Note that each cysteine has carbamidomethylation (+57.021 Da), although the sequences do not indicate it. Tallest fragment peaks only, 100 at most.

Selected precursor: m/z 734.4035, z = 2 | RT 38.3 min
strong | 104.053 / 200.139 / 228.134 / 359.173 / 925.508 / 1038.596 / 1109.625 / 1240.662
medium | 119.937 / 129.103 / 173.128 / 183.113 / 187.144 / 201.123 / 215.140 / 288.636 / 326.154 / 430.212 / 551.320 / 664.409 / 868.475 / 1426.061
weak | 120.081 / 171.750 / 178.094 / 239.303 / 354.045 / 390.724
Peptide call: NLMALGGFLYQLK
ID confidence: very strong, 99%
Mods: none; Precursor error: -2.1 ppm; Matched intensity: 79%; Protein match: Brefeldin A-inhibited guanine nucleotide-exchange protein 3 (ARFGEF3, Q5TH69); Position in protein: 1133-1145; Measured neutral mass: 1466.792 Da
Fragment assignments: {"104.053": "Imm-M", "120.081": "Imm-F", "129.103": "y1-H2O", "200.139": "a2", "228.134": "b2", "359.173": "b3", "430.212": "b4", "551.320": "y4", "664.409": "y5", "925.508": "y8", "1038.596": "y9", "1109.625": "y10", "1240.662": "y11"}

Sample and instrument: The sample was prepared from Homo sapiens. Experimental condition: run type: fraction series; strain: Hep3B; material: cells; health: hepatocellular carcinoma; method: Q Exactive, data-dependent LC-MS/MS; fraction: fraction 23. Precursors were fragmented using HCD.